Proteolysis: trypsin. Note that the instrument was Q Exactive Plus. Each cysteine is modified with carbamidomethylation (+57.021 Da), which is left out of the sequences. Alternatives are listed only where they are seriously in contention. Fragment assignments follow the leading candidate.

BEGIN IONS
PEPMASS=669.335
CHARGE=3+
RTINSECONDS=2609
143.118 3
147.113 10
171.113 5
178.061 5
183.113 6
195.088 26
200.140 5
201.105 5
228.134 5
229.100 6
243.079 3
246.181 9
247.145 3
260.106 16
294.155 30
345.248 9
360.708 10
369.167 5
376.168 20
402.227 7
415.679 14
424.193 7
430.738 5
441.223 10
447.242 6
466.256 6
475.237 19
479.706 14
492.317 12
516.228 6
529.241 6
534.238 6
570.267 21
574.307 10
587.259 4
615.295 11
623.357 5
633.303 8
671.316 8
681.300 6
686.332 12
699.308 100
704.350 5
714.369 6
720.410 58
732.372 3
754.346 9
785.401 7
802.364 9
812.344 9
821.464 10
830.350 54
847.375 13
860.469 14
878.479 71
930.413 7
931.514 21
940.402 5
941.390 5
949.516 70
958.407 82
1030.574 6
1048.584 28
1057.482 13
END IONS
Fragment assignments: internal VA-CO (143.118); y1 (147.113); internal VA (171.113); b2 (195.088); internal QV-CO (200.140); internal PM-CO (201.105); internal QV (228.134); internal PM (229.100); y2 (246.181); internal VF (247.145); internal MQ (260.106); b3 (294.155); y3 (345.248); y6++ (360.708); internal PMF (376.168); y7-H2O++ (402.227); b7++ (415.679); y8-H2O++ (430.738); b4 (441.223); y9-H2O++ (466.256); internal PMFV (475.237); b8++ (479.706); y4 (492.317); b9++ (529.241); b5 (570.267); internal PMFVV (574.307); y5 (623.357); a6 (671.316); b6-H2O (681.300); b6 (699.308); y6 (720.410); b7-H2O (812.344); y7 (821.464); b7 (830.350); y8-H2O (860.469); y8 (878.479); a8 (930.413); y9-H2O (931.514); b8-H2O (940.402); y9 (949.516); b8 (958.407); y10-H2O (1030.574); y10 (1048.584); b9 (1057.482)
Leading candidate: GHVFEEMQVAGTPMFVVK - very strong
PTMs: none; Intensity explained: 86%; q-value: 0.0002; Precursor neutral mass: 2004.983 Da